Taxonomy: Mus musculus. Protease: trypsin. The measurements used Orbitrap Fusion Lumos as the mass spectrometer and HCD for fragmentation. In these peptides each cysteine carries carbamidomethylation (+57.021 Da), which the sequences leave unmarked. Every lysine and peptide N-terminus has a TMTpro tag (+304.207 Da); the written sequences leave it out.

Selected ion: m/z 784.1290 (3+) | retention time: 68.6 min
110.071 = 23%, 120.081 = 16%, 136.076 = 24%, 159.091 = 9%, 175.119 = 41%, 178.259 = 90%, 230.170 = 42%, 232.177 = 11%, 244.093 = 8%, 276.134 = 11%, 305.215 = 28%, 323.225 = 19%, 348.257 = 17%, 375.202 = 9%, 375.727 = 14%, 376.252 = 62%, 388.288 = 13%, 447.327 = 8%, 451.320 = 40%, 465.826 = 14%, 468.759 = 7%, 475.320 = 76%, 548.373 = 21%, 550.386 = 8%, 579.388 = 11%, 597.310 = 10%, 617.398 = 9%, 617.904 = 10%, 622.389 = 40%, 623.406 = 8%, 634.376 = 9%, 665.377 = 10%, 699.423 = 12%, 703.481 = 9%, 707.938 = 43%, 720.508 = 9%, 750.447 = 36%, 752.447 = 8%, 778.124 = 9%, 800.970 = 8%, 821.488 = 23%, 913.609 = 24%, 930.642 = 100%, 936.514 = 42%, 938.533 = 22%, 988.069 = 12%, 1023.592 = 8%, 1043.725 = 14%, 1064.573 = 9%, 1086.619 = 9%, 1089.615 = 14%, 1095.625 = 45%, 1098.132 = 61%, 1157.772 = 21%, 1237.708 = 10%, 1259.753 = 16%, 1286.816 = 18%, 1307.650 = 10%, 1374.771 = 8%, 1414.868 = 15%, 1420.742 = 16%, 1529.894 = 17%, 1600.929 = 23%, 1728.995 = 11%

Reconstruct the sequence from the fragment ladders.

For precursor m/z 784.1290 and charge 3+: neutral mass 2349.365 Da.

In the y series, reading runs from the C-terminus and begins at water plus a proton (19.018):
y1 175.119: +156.101 = R
y3 720.508: +545.389 = a gap that fits K(+304.21) + L/I (order open)
y5 930.642: +210.134 = a gap that fits L/I + P (order open)
y6 1043.725: +113.083 = L/I
y7 1157.772: +114.047 = N
y8 1286.816: +129.044 = E
y9 1414.868: +128.052 = Q
y10 1529.894: +115.026 = tentatively D
y11 1600.929: +71.035 = A
y12 1728.995: +128.066 = Q
Delta (MH+ - last y): 621.38 = a gap, not read here

b series | from N-terminus | start H+ (1.007):
b1 376.252: +375.245 = A with the terminal +304.21
b2 475.320: +99.068 = V
b3 622.389: +147.069 = F
b4 750.447: +128.058 = Q
b5 821.488: +71.041 = A
b6 936.514: +115.026 = tentatively D
b7 1064.573: +128.059 = Q
b9 1307.650: +243.077 = a gap that fits D + Q, or E + N (order open)
b10 1420.742: +113.092 = L/I

That gives AVFQA[115.026]QENL[210.134][545.389]R; these steps do not settle the rest. I and L are not distinguished.

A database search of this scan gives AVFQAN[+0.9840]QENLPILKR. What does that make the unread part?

Gap 115.026 -> N[+0.9840] (115.027)
Gap 210.134 -> PI (210.137)
Gap 545.389 -> LK[+304.2071] (545.386)
Total: 2349.367 Da calculated, 2349.365 Da from the precursor.

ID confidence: high
Annotation:
| m/z | ion |
|---|---|
| 120.081 | immonium F |
| 175.119 | y1 |
| 244.093 | internal N[+0.9840]Q |
| 276.134 | internal FQ |
| 305.215 | tag ion |
| 348.257 | a1 |
| 375.202 | internal VFQ |
| 376.252 | b1 |
| 447.327 | a2 |
| 465.826 | y5++ |
| 475.320 | b2 |
| 579.388 | y7++ |
| 622.389 | b3 |
| 699.423 | y9-NH3++ |
| 703.481 | y3-NH3 |
| 707.938 | y9++ |
| 720.508 | y3 |
| 750.447 | b4 |
| 778.124 | prec-H2O+++ |
| 800.970 | y11++ |
| 821.488 | b5 |
| 913.609 | y5-NH3 |
| 930.642 | y5 |
| 936.514 | b6 |
| 938.533 | y13++ |
| 988.069 | y14++ |
| 1043.725 | y6 |
| 1064.573 | b7 |
| 1157.772 | y7 |
| 1286.816 | y8 |
| 1307.650 | b9 |
| 1414.868 | y9 |
| 1420.742 | b10 |
| 1529.894 | y10 |
| 1600.929 | y11 |
| 1728.995 | y12 |